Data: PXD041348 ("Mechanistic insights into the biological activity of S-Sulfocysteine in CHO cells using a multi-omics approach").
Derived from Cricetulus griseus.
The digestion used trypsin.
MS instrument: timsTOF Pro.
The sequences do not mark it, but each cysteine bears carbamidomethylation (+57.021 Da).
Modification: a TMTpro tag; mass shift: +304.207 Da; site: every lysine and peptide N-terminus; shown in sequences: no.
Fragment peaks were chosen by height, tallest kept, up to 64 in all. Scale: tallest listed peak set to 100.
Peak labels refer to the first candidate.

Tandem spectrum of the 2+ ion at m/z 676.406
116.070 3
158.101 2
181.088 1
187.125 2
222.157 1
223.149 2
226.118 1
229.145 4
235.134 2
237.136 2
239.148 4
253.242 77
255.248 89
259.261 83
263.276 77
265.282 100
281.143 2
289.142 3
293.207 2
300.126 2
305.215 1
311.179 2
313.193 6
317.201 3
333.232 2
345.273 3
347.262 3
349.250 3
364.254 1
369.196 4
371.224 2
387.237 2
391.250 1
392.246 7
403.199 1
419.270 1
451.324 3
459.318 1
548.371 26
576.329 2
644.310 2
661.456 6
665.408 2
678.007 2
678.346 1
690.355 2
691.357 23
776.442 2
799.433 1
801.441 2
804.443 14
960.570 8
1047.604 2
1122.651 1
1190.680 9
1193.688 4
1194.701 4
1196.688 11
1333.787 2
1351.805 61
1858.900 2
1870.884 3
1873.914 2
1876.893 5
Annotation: 305.22 = tag ion | 364.25 = a1 | 392.25 = b1 | 451.32 = y1 | 548.37 = y2 | 576.33 = b3 | 661.46 = y3 | 691.36 = b4 | 776.44 = a5 | 804.44 = b5 | 960.57 = y6 | 1351.81 = precursor
Top hit: SPSDIPK
Chance of being right: 50%
Neutral mass: 1350.797 Da